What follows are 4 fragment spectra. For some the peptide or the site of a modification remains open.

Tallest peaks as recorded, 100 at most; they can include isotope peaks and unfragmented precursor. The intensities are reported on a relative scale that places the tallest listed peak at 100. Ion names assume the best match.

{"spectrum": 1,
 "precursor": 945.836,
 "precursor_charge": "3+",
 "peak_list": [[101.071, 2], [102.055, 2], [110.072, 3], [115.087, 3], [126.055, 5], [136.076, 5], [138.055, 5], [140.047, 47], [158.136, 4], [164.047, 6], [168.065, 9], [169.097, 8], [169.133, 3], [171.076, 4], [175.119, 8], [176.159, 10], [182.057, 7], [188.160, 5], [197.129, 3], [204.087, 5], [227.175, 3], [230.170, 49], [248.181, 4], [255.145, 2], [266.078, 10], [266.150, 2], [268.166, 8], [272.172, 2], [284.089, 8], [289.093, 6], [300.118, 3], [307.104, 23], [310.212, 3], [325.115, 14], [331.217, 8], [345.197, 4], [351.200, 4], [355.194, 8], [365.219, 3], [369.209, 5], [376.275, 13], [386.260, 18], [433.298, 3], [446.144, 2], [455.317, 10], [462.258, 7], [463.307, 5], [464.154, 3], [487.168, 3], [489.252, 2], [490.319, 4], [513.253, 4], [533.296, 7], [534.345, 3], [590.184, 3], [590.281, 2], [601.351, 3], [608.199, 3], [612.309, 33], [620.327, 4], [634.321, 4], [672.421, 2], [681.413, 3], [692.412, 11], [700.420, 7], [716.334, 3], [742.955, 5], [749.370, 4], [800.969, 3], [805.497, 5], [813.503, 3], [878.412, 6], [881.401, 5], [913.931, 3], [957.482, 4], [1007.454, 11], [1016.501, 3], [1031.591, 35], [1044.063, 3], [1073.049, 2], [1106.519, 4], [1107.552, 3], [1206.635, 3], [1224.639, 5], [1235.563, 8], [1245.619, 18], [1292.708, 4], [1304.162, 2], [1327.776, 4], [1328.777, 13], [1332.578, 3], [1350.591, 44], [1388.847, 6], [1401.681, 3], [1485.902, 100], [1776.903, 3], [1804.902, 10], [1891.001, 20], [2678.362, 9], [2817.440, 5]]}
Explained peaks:
376.275 → y1 +K(+229.16)
463.307 → y2 +S
534.345 → y3 +A
692.412 → y5 +GT
805.497 → y6 +I
1031.591 → y8 +PE
1388.847 → y9 +K(+229.16)
1485.902 → y10 +P
800.969 → y11++ +D
1044.063 → y15++
331.217 → b1 +(+229.16)-T
462.258 → b2 +M
533.296 → b3 +A
620.327 → b4 +S
749.370 → b5 +E
878.412 → b6 +E
1007.454 → b7 +E
1106.519 → b8 +V
1235.563 → b9 +E
1350.591 → b10 +D
1804.902 → b12 +PK(+229.16)
1332.578 → b10-H2O
1776.903 → a12
681.413 → internal-PK(+229.16)PE
102.055 → immonium E
230.170 → tag ion
Best candidate: (+229.16)-TMASEEEVEDPK(+229.16)PEIGTASK(+229.16)
Assignment confidence: secure, 99%

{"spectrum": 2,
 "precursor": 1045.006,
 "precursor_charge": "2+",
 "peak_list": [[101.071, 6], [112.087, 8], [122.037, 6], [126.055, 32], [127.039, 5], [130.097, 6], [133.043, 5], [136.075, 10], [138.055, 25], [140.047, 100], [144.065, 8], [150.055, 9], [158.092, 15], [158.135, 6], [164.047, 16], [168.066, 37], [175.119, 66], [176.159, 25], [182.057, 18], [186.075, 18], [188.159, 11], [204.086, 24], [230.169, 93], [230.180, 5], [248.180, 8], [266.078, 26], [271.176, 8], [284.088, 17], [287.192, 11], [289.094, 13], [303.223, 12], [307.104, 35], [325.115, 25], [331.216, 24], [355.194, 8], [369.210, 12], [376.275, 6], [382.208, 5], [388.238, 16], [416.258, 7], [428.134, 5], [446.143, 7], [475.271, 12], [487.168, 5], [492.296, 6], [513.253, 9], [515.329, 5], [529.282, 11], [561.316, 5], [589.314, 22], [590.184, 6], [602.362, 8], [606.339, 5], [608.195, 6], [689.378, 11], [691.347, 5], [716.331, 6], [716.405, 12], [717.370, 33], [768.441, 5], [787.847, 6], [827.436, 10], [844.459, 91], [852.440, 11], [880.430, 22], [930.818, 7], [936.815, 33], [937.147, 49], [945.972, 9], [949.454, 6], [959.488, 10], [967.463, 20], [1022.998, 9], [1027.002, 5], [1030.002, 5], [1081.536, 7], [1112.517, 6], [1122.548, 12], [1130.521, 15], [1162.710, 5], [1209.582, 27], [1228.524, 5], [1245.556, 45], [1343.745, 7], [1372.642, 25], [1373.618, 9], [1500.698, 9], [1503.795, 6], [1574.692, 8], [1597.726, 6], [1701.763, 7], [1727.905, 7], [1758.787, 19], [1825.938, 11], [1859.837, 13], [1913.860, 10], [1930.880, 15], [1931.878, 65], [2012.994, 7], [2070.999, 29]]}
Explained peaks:
175.119 → y1 +R
416.258 → y3 +QL
515.329 → y4 +V
602.362 → y5 +S
716.405 → y6 +N
844.459 → y7 +Q
959.488 → y8 +D
1122.548 → y9 +Y
1209.582 → y10 +S
1372.642 → y11 +Y
1500.698 → y12 +Q
1701.763 → y14 +SN
1758.787 → y15 +G
331.216 → b1 +(+229.16)-T
388.238 → b2 +G
475.271 → b3 +S
589.314 → b4 +N
717.370 → b5 +Q
880.430 → b6 +Y
967.463 → b7 +S
1130.521 → b8 +Y
1245.556 → b9 +D
1373.618 → b10 +Q
1574.692 → b12 +NS
158.092 → y1-NH3
271.176 → y2-NH3
827.436 → y7-NH3
1597.726 → y13-NH3
949.454 → b7-H2O
1112.517 → b8-H2O
1228.524 → b9-NH3
303.223 → a1
561.316 → a4
689.378 → a5
852.440 → a6
101.071 → immonium Q
112.087 → immonium R-NH3
136.075 → immonium Y
230.169 → tag ion
Best candidate: (+229.16)-TGSNQYSYDQNSVQLR
Assignment confidence: secure, 99%

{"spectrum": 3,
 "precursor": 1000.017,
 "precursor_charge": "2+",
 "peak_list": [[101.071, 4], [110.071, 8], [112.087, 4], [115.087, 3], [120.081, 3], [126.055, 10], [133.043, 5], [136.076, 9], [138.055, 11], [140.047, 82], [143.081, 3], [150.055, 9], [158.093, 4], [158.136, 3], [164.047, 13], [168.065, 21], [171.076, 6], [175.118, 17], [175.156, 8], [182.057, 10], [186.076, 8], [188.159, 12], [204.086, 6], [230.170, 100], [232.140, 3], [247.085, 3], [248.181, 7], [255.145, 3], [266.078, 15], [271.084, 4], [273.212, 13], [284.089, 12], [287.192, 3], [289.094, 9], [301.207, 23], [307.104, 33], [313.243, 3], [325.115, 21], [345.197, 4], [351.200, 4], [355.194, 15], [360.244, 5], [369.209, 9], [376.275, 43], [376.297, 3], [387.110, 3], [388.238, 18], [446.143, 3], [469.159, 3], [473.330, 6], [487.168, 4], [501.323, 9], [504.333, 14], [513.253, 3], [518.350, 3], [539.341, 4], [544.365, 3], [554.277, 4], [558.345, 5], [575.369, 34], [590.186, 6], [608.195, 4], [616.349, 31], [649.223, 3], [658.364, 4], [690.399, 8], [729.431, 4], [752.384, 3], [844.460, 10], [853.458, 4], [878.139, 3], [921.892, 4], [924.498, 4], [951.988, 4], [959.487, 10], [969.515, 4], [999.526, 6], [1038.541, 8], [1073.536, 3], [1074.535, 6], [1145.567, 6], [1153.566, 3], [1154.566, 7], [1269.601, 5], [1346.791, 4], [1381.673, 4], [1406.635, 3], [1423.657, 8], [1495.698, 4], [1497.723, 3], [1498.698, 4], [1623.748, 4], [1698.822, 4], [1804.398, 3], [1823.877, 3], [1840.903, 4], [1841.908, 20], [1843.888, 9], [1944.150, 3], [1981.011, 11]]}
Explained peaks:
376.275 → y1 +K(+229.16)
504.333 → y2 +Q
575.369 → y3 +A
690.399 → y4 +D
853.458 → y5 +Y
924.498 → y6 +A
1038.541 → y7 +N
1153.566 → y8 +D
1381.673 → y10 +LD
301.207 → b1 +(+229.16)-A
388.238 → b2 +S
501.323 → b3 +L
616.349 → b4 +D
729.431 → b5 +L
844.460 → b6 +D
959.487 → b7 +D
1073.536 → b8 +N
558.345 → y3-NH3
273.212 → a1
360.244 → a2
473.330 → a3
101.071 → immonium Q
136.076 → immonium Y
230.170 → tag ion
1074.535 → b8 iso1
1154.566 → y8 iso1
Best candidate: (+229.16)-ASLDLDDNAYDAQK(+229.16) as its M+2 isotope
Assignment confidence: secure, 99%

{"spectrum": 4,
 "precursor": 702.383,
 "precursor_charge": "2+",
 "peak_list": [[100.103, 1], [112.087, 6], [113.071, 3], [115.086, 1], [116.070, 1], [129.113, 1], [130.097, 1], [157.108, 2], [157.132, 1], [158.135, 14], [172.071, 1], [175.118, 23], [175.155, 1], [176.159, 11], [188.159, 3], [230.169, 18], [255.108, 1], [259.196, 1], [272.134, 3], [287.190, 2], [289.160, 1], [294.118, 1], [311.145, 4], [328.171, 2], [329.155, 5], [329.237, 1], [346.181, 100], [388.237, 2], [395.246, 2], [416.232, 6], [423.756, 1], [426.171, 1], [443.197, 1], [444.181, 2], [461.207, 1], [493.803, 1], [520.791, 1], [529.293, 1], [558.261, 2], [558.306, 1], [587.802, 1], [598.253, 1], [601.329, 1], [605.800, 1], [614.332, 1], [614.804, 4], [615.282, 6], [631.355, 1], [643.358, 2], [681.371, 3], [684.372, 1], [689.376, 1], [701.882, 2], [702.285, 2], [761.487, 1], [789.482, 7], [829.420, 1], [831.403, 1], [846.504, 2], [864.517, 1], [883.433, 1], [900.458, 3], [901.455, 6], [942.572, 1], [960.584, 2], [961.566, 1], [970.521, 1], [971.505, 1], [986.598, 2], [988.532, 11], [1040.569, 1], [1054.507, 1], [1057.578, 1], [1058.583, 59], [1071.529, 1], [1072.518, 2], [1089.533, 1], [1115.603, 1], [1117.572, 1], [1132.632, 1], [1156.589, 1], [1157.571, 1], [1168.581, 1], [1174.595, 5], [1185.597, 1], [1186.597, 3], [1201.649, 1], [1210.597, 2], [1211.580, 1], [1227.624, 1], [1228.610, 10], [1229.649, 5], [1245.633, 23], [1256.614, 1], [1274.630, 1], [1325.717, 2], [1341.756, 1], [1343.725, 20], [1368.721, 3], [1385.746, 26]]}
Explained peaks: nothing assigned
Best candidate: unknown

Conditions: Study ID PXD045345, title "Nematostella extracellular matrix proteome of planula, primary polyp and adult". The sample was prepared from Nematostella vectensis. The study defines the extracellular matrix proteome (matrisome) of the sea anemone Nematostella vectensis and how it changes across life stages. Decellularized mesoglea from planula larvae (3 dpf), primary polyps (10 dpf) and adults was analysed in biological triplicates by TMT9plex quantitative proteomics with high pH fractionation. Digestion was done with trypsin. Instrument = Q Exactive.